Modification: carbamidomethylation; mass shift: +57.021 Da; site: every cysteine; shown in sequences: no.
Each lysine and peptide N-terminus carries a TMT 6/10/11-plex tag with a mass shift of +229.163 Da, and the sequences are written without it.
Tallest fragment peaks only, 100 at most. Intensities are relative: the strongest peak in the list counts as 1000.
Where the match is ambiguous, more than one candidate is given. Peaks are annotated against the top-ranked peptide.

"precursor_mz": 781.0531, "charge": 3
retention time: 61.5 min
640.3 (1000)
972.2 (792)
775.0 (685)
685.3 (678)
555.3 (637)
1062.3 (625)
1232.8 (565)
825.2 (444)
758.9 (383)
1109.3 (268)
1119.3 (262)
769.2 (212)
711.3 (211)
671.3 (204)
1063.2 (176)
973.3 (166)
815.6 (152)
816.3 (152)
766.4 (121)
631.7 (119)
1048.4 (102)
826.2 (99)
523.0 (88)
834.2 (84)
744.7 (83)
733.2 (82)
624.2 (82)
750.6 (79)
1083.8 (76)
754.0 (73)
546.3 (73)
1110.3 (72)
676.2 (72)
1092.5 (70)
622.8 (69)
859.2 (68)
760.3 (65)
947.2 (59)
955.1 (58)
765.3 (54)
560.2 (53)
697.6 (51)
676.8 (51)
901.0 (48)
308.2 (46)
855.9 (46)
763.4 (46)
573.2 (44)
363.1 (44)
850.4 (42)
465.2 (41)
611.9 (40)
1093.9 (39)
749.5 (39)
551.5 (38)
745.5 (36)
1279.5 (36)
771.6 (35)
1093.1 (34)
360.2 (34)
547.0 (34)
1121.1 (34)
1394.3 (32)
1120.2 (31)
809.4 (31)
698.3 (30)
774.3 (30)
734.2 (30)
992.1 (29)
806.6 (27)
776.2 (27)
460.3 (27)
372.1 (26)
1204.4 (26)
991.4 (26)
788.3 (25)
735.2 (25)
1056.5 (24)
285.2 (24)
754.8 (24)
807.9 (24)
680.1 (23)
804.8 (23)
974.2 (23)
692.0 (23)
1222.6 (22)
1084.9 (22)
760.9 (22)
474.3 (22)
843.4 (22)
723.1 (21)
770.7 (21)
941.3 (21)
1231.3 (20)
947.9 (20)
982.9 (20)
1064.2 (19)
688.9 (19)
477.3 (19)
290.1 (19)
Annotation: 523.0 y4 | 624.2 y5 +T | 711.3 y6 +S | 825.2 y7 +N | 972.2 y8 +F | 1109.3 y9 +H | 555.3 y9^2+ | 1279.5 y11 +GL | 640.3 y11^2+ | 1394.3 y12 +D | 697.6 y12^2+ | 804.8 y14^2+ +TI | 941.3 y16^2+ +LC | 573.2 b3 +ETL | 733.2 b4 +C | 834.2 b5 +T | 947.2 b6 +I | 1062.3 b7 +D | 1119.3 b8 +G | 685.3 b10^2+ +LH | 758.9 b11^2+ +F | 815.6 b12^2+ +N | 859.2 b13^2+ +S | 1048.4 b16^2+ +TYN | 1083.8 b17^2+ +A | 631.7 y11-17^2+ or y11-18^2+ | 775.0 parent-18^3+ | 734.2 b4 isotope | 826.2 y7 isotope | 973.3 y8 isotope | 1063.2 b7 isotope | 1110.3 y9 isotope | 1120.2 b8 isotope
Candidate sequences:
- ETLCTIDGLHFNSTYNAR [very strong]
Modified residues: only the fixed ones
Molecular formula: C98[13C]4H158N27[15N]O33S
Calculated mass: 2340.1371 Da
Precursor error: +0.1 ppm
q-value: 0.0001
Taxon: Mus musculus
Precursor neutral mass: 2340.137 Da

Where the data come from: Derived from Mus musculus. The digesting enzyme was trypsin. Which fragmentation method? CID. MS2 resolution: low (0.5 m/z tolerance).